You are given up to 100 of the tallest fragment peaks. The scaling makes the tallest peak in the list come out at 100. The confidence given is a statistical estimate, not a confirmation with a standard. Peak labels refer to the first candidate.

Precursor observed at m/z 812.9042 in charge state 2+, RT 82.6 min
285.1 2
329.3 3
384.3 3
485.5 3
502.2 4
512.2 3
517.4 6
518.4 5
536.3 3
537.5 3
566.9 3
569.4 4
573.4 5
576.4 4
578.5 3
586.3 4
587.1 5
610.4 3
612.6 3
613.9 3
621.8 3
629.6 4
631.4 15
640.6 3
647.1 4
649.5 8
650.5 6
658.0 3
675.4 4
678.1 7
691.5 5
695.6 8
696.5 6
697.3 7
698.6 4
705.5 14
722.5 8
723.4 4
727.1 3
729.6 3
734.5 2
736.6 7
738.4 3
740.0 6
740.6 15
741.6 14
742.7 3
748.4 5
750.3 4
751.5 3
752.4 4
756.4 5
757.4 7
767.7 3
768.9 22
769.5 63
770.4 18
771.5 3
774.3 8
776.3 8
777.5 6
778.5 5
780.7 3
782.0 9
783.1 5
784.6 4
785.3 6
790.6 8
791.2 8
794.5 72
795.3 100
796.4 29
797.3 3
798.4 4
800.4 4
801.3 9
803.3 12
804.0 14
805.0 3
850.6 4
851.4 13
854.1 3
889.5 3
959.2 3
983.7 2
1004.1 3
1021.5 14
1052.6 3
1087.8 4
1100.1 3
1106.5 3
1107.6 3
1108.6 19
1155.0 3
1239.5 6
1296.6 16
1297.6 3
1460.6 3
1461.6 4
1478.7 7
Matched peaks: {"b3": 329.3, "y5": 573.4, "b6-H2O": 586.3, "y13(2+)": 705.5, "b8-H2O": 756.4, "b8-NH3": 757.4, "b8": 774.3, "parent-H2O(2+)": 804.0, "y7": 851.4, "b9": 889.5, "y9": 1021.5, "b11-NH3": 1106.5, "y10": 1108.6, "y12": 1296.6, "y12 iso1": 1297.6, "b14": 1478.7}
Interpretation: NTIGMSGIDYAQNIK (near certain, 99%)
Modifications: none; Calculated mass: 1623.7927 Da; Precursor mass error: +0.7 ppm; Matched intensity: 17%; Cleavages seen: 8 of 14; Organism: Saccharomyces cerevisiae; Neutral mass: 1623.794 Da

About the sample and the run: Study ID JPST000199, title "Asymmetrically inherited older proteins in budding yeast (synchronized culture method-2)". Derived from Saccharomyces cerevisiae. Conditions of this sample: run type: fraction series; material: daughter cells; time: one synchronized cell cycle from virgin G1 cells; fraction: 8. Digested with trypsin. MS used: LTQ Orbitrap. Fragment masses are of low resolution, good to about 0.5 m/z.